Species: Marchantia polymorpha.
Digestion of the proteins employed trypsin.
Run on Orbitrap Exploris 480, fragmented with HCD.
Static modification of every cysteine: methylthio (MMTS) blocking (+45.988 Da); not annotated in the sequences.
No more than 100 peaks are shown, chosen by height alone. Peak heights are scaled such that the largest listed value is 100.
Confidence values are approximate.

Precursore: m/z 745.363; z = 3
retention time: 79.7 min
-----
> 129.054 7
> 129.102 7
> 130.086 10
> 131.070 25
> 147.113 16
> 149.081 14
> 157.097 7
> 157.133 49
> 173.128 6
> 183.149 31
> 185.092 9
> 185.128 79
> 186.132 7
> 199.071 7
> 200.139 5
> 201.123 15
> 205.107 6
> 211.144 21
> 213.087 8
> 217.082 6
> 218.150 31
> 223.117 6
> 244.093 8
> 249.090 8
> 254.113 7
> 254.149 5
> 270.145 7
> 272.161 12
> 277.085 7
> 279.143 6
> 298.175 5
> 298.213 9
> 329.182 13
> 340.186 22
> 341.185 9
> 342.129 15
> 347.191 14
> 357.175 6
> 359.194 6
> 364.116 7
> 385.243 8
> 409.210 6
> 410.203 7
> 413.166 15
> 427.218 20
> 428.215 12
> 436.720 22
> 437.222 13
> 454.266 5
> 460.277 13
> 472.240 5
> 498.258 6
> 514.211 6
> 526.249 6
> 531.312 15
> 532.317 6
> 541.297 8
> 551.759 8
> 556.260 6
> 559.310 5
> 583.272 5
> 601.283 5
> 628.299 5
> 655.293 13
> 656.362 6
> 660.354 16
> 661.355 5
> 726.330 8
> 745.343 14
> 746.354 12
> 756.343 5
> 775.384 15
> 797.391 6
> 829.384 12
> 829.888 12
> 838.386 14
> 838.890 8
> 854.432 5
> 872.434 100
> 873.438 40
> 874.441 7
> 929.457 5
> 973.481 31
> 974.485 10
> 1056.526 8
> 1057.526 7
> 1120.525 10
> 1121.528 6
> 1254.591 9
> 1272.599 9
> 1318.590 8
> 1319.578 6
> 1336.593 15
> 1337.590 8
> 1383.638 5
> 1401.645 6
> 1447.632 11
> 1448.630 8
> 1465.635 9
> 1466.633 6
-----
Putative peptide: IAISSSPIESEM[Oxidation]TPDEALEAK (99%)
Mods: oxidation on M12; Chemical formula: C94H156N22O38S; Protein: Uncharacterized protein (AXG93_2381s1380, A0A176VQ56); Residues: 191-211; Measured neutral mass: 2233.067 Da
Peak identities: 129.10 = y1-H2O; 130.09 = y1-NH3; 147.11 = y1; 157.10 = int. SP-CO; 157.13 = a2; 183.15 = int. PI-CO; 185.09 = int. SP; 185.13 = b2; 186.13 = b2 isotope; 199.07 = int. ES-H2O; 200.14 = y2-H2O; 201.12 = y2-NH3; 211.14 = int. PI; 213.09 = int. PD; 217.08 = int. ES; 218.15 = y2; 249.09 = int. M[Oxidation]T; 254.15 = int. AIS-H2O; 272.16 = int. AIS; 277.09 = int. EM[Oxidation]; 298.18 = int. SPI; 298.21 = b3; 329.18 = y3-H2O; 340.19 = int. PIE; 342.13 = int. PDE; 347.19 = y3; 359.19 = int. AISS; 364.12 = int. SEM[Oxidation]; 385.24 = b4; 413.17 = int. PDEA; 427.22 = int. SPIE; 436.72 = y8 2+; 437.22 = y8 2+ isotope; 454.27 = b5-H2O; 460.28 = y4; 526.25 = int. PDEAL; 531.31 = y5; 532.32 = y5 isotope; 541.30 = b6-H2O; 551.76 = y10-H2O 2+; 556.26 = int. PIESE; 559.31 = b6; 655.29 = int. PDEALE; 656.36 = b7; 660.35 = y6; 661.36 = y6 isotope; 775.38 = y7; 829.38 = y15-H2O 2+; 829.89 = y15-H2O 2+ isotope; 838.39 = y15 2+; 838.89 = y15 2+ isotope; 854.43 = y8-H2O; 872.43 = y8; 873.44 = y8 isotope; 874.44 = y8 2nd isotope; 973.48 = y9; 974.49 = y9 isotope; 1056.53 = y10-CH4SO; 1057.53 = y10-CH4SO isotope; 1120.53 = y10; 1121.53 = y10 isotope; 1272.60 = y12-CH4SO; 1318.59 = y12-H2O; 1336.59 = y12; 1337.59 = y12 isotope; 1401.65 = y13-CH4SO; 1447.63 = y13-H2O; 1448.63 = y13-H2O isotope; 1465.64 = y13; 1466.63 = y13 isotope